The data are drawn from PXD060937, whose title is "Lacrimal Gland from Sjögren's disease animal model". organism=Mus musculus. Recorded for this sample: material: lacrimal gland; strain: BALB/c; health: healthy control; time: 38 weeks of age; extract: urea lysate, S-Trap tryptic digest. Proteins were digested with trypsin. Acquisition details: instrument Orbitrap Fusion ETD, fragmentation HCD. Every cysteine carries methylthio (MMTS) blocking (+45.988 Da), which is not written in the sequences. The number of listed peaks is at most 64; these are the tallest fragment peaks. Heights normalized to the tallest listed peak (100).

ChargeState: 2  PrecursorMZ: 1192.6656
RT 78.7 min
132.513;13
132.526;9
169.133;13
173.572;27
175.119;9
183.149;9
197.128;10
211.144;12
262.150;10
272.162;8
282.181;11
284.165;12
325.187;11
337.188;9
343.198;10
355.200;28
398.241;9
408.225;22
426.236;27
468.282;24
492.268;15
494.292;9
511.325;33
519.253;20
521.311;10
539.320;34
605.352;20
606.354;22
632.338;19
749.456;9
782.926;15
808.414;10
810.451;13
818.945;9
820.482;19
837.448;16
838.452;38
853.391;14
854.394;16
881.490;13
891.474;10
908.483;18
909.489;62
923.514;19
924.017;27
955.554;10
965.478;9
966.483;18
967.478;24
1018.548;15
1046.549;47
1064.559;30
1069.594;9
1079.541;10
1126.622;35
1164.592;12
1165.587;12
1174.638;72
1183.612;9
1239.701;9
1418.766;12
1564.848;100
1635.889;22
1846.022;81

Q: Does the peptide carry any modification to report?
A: No, nothing to report.

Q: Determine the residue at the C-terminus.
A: The residue is arginine (R).

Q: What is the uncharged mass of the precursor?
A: M = (m/z − 1.00728) × 2 = 2383.317 Da.

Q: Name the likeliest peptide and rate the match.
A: APVSALPLAPNNLGGGPIILGAESR (prob. 99%)

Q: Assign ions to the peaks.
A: y1 175.119, y2 262.150, SAL internal 272.162, ALP internal 282.181, GGPI internal 325.187, b4-H2O 337.188, b4 355.200, a5 398.241, b5-H2O 408.225, b5 426.236, PVSAL internal 468.282, a6 511.325, y5 519.253, b6-H2O 521.311, b6 539.320, y6 632.338, b8 749.456, y16(2+) 782.926, y19(2+) 923.514, y19(2+)+i 924.017, y9 955.554, y11 1069.594, y12 1126.622, y13 1239.701, y16 1564.848, y17 1635.889, y19 1846.022

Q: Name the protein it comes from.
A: Syntaxin-5 (Stx5, Q8K1E0), residues 214 to 238; the same sequence is also encoded elsewhere (other genes: 1).

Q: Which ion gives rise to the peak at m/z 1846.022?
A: m/z 1846.022 represents y19, namely the last 19 residues (PLAPNNLGGGPIILGAESR), charge 1+.

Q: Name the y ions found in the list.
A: y1, y2, y5, y6, y9, y11, y12, y13, y16, y17 and y19.